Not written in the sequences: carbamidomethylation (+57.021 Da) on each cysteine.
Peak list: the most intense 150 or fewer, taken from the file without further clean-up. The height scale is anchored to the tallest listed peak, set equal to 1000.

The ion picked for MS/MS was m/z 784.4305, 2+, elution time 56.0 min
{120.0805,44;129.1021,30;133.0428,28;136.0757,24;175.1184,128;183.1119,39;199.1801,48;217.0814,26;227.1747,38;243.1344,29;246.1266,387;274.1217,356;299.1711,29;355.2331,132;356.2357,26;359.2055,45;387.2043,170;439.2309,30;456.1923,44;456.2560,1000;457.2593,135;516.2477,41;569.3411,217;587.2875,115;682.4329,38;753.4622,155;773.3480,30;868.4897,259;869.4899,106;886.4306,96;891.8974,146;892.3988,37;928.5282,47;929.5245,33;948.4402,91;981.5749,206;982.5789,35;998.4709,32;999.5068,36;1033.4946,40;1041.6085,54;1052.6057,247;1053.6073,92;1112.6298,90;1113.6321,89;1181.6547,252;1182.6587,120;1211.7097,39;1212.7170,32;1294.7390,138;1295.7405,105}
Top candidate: CLIEALDAILPPSR
Match confidence: 99%
Alternative assignments: n/a
Modified residues: only the fixed ones; Monoisotopic mass: 1566.8440 Da; Bond coverage: 11 of 13; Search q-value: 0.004
Assignments: 133.04 a(1), 175.12 y(1), 199.18 LI-CO internal, 227.17 LI internal, 243.13 IE internal, 246.13 a(2), 274.12 b(2), 359.21 y(3), 387.20 b(3), 439.23 y(4)-NH3, 456.26 y(4), 457.26 y(4) isotope, 516.25 b(4), 569.34 y(5), 587.29 b(5), 682.43 y(6), 753.46 y(7), 868.49 y(8), 869.49 y(8) isotope, 886.43 b(8), 981.57 y(9), 982.58 y(9) isotope, 999.51 b(9), 1052.61 y(10), 1053.61 y(10) isotope, 1181.65 y(11), 1182.66 y(11) isotope, 1294.74 y(12), 1295.74 y(12) isotope

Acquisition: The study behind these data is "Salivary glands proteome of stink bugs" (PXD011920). Sample conditions: material: salivary glands (mature females); extract: soluble protein, trypsin digest. Digestion: trypsin. Analysis was carried out on Q Exactive Plus.